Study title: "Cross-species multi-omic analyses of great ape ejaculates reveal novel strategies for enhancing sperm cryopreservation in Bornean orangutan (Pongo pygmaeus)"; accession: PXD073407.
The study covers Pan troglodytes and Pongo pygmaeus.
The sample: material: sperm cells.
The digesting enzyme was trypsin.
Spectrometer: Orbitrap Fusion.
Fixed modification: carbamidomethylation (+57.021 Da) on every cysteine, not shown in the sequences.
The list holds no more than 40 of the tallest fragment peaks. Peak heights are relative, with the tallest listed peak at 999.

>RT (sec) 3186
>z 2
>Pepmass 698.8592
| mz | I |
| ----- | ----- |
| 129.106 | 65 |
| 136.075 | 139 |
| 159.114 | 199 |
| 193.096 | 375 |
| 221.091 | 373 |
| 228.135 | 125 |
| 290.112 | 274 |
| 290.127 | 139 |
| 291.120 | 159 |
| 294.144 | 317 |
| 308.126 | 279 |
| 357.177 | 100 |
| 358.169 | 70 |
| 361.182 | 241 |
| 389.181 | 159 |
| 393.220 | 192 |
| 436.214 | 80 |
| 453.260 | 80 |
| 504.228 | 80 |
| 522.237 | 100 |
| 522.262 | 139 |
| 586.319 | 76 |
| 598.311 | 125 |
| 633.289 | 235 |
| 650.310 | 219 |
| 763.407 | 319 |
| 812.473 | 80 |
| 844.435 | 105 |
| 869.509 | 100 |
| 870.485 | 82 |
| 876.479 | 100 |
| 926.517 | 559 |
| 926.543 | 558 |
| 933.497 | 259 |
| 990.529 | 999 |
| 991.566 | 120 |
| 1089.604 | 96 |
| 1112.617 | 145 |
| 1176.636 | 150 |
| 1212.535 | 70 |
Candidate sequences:
1. GYSVGGLLQEVM(+15.99)K - 99%
Modified residues: oxidation on M12
Molecular formula: C61H101N15O20S
Error: -2.1 ppm
Explained intensity: 62%
Bonds covered: 10 of 12
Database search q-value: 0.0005
Precursor neutral mass: 1395.704 Da
Stretches of unproven order: G1-Y2, M12-K13
Fragment matches: 136.075 is immonium Y; 193.096 is a2; 221.091 is b2; 228.135 is int(GGL); 290.112 is b3-18; 294.144 is y2; 308.126 is b3; 357.177 is int(QEV); 389.181 is b4-18; 393.220 is y3; 522.262 is y4; 586.319 is y5-64; 633.289 is y5-17; 650.310 is y5; 763.407 is y6; 869.509 is y8-64; 876.479 is y7; 933.497 is y8; 990.529 is y9; 1089.604 is y10; 1176.636 is y11